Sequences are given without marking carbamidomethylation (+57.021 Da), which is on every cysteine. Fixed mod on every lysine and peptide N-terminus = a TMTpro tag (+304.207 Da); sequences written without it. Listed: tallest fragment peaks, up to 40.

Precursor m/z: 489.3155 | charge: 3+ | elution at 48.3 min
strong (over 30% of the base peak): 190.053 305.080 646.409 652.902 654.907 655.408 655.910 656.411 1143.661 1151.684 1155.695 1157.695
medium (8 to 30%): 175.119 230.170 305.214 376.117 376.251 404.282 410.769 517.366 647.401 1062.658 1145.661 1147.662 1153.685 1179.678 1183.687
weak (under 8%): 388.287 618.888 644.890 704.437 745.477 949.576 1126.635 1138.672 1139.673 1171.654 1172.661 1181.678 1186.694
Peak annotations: y1 175.119; tag ion 305.214; b1 404.282; y4²⁺ 410.769; b2 517.366; b3 646.409; y5 949.576; y6 1062.658
Match: VIENVKR
Confidence: 85%
Lower-ranked matches: another sequence or form - 15%
Mods: only the fixed ones; Elemental formula: C53[13C]14H118N14[15N]4O17; Theoretical neutral mass: 1464.9273 Da; Explained intensity: 16%; Bonds covered: 4 of 6; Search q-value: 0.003; From protein: Zinc finger SWIM domain-containing protein 8 (ZSWIM8, A7E2V4); Protein positions: 455-461; Order not fixed by the main ion series: N4-K6

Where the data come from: The sample was sourced from Homo sapiens. The proteins underwent trypsin digestion. Fragmentation was carried out by HCD, with Orbitrap Exploris 480 as the instrument.